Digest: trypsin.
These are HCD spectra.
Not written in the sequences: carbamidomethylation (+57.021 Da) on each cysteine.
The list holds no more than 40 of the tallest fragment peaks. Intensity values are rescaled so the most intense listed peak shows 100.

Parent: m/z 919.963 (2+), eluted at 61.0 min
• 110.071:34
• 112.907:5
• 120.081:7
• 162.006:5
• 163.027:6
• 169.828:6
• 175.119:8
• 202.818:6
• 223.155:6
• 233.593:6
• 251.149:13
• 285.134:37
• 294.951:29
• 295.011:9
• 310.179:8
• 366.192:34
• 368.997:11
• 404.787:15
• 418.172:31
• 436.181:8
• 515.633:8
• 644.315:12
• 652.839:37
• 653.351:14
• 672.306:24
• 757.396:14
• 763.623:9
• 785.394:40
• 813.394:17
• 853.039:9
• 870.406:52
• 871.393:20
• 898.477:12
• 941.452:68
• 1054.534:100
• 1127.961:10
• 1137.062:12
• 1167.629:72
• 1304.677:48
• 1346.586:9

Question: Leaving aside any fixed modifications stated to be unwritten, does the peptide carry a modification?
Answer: No, nothing to report.

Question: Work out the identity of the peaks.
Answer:
y1+ +R: 175.119
y7+: 813.394
y8+ +G: 870.406
y9+ +A: 941.452
y10+ +L: 1054.534
y11+ +L: 1167.629
y12+ +H: 1304.677
y12++: 652.839
b4+: 436.181
b6+ +VH: 672.306
b7+ +L: 785.394
b8+ +L: 898.477
y12-NH3++: 644.315
b4-H2O+: 418.172
a7+: 757.396
int. HL-CO: 223.155
int. HL: 251.149
immonium H: 110.071
immonium F: 120.081

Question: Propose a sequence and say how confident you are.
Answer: SFNSVHLLAGGFAEFSR
Estimated probability: 99%